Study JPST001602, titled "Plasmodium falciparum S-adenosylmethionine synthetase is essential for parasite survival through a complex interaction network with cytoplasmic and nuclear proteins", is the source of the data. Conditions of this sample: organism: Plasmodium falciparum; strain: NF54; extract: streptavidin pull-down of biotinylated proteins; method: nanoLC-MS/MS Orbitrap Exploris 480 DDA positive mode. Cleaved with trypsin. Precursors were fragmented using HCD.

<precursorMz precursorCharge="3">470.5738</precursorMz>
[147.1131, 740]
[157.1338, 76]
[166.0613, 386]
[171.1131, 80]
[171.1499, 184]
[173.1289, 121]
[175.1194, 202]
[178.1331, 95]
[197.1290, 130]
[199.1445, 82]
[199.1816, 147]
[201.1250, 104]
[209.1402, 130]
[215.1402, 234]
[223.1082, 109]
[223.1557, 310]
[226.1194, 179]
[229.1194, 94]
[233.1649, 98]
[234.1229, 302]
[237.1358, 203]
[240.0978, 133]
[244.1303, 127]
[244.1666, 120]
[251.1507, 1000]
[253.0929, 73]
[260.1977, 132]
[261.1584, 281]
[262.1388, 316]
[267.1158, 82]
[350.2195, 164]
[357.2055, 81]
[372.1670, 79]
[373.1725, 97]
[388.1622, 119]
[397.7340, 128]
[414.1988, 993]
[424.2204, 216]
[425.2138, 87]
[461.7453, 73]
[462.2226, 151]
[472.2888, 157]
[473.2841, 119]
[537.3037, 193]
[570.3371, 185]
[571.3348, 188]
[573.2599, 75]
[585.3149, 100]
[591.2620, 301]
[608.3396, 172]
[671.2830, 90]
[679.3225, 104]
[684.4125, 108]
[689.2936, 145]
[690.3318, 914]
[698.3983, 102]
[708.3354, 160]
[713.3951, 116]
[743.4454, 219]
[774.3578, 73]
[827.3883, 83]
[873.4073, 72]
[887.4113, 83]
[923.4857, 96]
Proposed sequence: VSYHN[+0.9840]SIALYNK (near certain, 98%)
Modified residues: deamidation on N5
Elemental formula: C64H96N16O20
Monoisotopic mass: 1408.6987 Da
Precursor error: +0.6 ppm
Share of listed intensity explained: 17%
Backbone bonds with an ion: 7 of 11
Observed mass: 1408.700 Da
Ions assigned: 147.11 y1 | 244.13 y2-NH3 | 261.16 y2 | 424.22 y3 | 537.30 y4 | 608.34 y5 | 671.28 b6-H2O | 689.29 b6 | 873.41 b8 | 923.49 y8